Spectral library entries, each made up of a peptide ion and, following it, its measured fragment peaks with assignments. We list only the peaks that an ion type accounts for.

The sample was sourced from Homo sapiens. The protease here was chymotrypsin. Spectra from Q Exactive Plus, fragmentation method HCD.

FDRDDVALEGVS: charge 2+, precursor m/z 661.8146
-----
> 102.0552: 11 imm(E)
> 120.0808: 15 imm(F)
> 129.1022: 53 internal GV-CO
> 157.0970: 15 internal GV
> 157.1333: 5 internal AL-CO
> 185.1284: 5 internal AL
> 187.0715: 9 internal EG
> 205.1177: 7 y2+
> 243.1333: 8 internal LE
> 244.1287: 7 y3-H2O+
> 300.1541: 9 internal LEG
> 410.1841: 4 b7++
> 466.7269: 4 b8++
> 531.2493: 4 b9++
> 649.2573: 12 b5+
> 748.3278: 14 b6+
> 819.3618: 48 b7+
> 904.4513: 10 a8+
> 932.4445: 33 b8+
> 1033.4894: 6 a9+
> 1061.4856: 31 b9+
> 1090.5106: 6 a10+
> 1118.5093: 100 b10+
-----
Assignment confidence: 99%

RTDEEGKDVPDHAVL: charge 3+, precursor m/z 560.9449
-----
> 102.0552: 13 imm(E)
> 110.0715: 83 imm(H)
> 132.1017: 13 y1+
> 143.1178: 8 internal AV-CO
> 171.1127: 9 internal AV
> 186.1236: 8 internal GK
> 231.1702: 8 y2+
> 373.1823: 14 b3+
> 421.1823: 10 internal PDHA
> 457.2030: 7 b8-H2O++
> 466.2080: 33 b8++
> 502.2270: 11 b4+
> 515.7428: 29 b9++
> 520.2508: 12 internal PDHAV
> 621.7830: 100 b11++
> 631.2675: 18 b5+
> 651.3463: 11 y6+
> 688.2867: 16 b6+
> 690.3094: 22 b12++
> 725.8301: 21 b13++
-----
Assignment confidence: 99%

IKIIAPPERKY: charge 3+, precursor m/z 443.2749
-----
> 136.0756: 41 imm(Y)
> 141.1021: 8 internal AP-CO
> 169.0970: 7 internal AP
> 182.0809: 16 y1+
> 199.1803: 37 internal II-CO
> 227.1751: 30 internal II
> 242.1859: 19 b2+
> 298.2123: 9 internal IIA
> 346.6902: 8 y5++
> 355.2702: 12 b3+
> 395.2163: 100 y6++
> 405.5783: 10 y10+++
> 426.3068: 13 internal KIIA
> 430.7343: 23 y7++
> 487.2786: 8 y8++
> 539.3907: 7 b5+
> 543.8158: 10 y9++
> 607.8666: 7 y10++
> 692.3719: 70 y5+
> 789.4242: 62 y6+
> 860.4605: 42 y7+
> 973.5409: 10 y8+
-----
Assignment confidence: 99%